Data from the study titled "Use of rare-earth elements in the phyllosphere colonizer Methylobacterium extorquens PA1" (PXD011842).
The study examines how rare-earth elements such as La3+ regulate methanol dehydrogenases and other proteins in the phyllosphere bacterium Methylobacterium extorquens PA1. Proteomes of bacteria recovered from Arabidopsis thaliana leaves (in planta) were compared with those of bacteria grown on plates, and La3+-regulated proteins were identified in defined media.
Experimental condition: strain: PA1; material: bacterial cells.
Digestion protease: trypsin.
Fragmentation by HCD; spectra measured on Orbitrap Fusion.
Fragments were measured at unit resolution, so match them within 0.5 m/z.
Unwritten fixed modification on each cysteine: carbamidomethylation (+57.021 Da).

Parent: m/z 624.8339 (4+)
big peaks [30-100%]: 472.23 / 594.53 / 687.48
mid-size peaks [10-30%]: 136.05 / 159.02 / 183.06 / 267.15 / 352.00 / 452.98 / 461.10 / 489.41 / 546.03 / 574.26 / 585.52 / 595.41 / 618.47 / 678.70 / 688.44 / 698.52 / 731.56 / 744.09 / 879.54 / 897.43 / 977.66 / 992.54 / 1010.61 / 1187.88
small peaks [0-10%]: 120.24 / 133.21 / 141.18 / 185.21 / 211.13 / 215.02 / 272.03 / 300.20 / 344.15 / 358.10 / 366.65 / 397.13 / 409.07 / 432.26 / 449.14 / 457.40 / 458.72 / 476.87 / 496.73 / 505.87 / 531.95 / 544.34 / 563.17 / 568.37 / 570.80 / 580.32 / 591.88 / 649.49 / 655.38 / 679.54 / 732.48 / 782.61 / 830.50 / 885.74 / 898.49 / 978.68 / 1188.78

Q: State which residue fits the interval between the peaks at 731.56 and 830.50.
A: Gap of 98.94 observed, consistent with residue mass 99.07 for valine (V).

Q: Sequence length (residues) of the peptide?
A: 21 amino acid residues.

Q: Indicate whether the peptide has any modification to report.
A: No modification to report.

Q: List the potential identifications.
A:
1) EHSLTVDDLIWPLFVIEGEKR	0.99

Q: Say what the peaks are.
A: 432.26 y3 +EKR, 489.41 y4 +G, 618.47 y5 +E, 731.56 y6 +I, 830.50 y7 +V, 977.66 y8 +F, 546.03 y9^2+ +L, 1187.88 y10 +P, 594.53 y10^2+, 687.48 y11^2+ +W, 744.09 y12^2+ +I, 496.73 y12^3+, 267.15 b2 +EH, 568.37 b5 +SLT, 782.61 b7 +VD, 897.43 b8 +D, 1010.61 b9 +L, 505.87 b9^2+, 655.38 b11^2+ +IW, 585.52 y10-H2O^2+, 678.70 y11-H2O^2+, 649.49 b6-H2O, 879.54 b8-H2O, 992.54 b9-H2O, 120.24 Imm-F, 732.48 y6 M+1, 898.49 b8 M+1, 978.68 y8 M+1, 1188.78 y10 M+1

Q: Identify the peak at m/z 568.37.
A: The peak at m/z 568.37 belongs to b5, i.e. the first 5 residues (EHSLT), charge 1+.

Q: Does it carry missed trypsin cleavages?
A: 1, after K20.